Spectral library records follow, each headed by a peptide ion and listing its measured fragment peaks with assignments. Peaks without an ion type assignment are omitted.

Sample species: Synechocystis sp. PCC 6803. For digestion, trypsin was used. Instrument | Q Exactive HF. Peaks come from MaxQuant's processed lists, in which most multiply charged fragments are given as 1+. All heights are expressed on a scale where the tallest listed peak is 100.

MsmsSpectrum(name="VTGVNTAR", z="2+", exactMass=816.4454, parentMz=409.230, masses=[129.102, 131.081, 157.097, 159.076, 173.128, 175.119, 183.113, 201.123, 229.129, 240.134, 246.156, 258.145, 330.177, 347.203, 372.187, 444.220, 461.246, 560.315, 600.309, 617.336, 700.373, 718.384], heights=[6, 1, 2, 4, 38, 6, 4, 19, 1, 6, 2, 4, 1, 4, 1, 3, 24, 8, 2, 100, 2, 51], ann=["int GV-CO", "int TG-CO", "int GV", "int TG", "a2", "y1", "b2-H2O", "b2", "y2-NH3", "b3-H2O", "y2", "b3", "y3-NH3", "y3", "int TGVN", "y4-NH3", "y4", "y5", "y6-NH3", "y6", "y7-H2O", "y7"])
How sure: 99%

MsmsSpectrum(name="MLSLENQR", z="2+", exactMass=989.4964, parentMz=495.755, masses=[104.053, 173.128, 175.119, 201.123, 217.137, 245.132, 286.150, 314.153, 332.163, 417.219, 528.252, 546.262, 659.346, 729.350, 746.378, 859.462], heights=[22, 6, 7, 5, 84, 15, 2, 4, 5, 7, 1, 17, 15, 3, 100, 16], ann=["imm(M)", "int LS-CO", "y1", "int LS", "a2", "b2", "y2-NH3", "b3-H2O", "b3", "y3", "y4-H2O", "y4", "y5", "y6-NH3", "y6", "y7"])
How sure: 99%

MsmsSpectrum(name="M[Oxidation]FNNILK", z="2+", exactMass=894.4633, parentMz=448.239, masses=[120.081, 129.102, 130.086, 147.113, 242.186, 260.196, 267.116, 295.111, 342.176, 459.198, 487.323, 489.245, 523.196, 572.282, 601.366, 636.279, 685.365, 748.434], heights=[13, 51, 59, 100, 6, 40, 41, 10, 18, 27, 5, 7, 11, 39, 51, 9, 11, 29], ann=["imm(F)", "y1-H2O", "y1-NH3", "y1", "y2-H2O", "y2", "a2", "b2", "int NNI", "b4-CH4SO", "y4", "int FNNI", "b4", "b5-CH4SO", "y5", "b5", "b6-CH4SO", "y6"])
How sure: 99%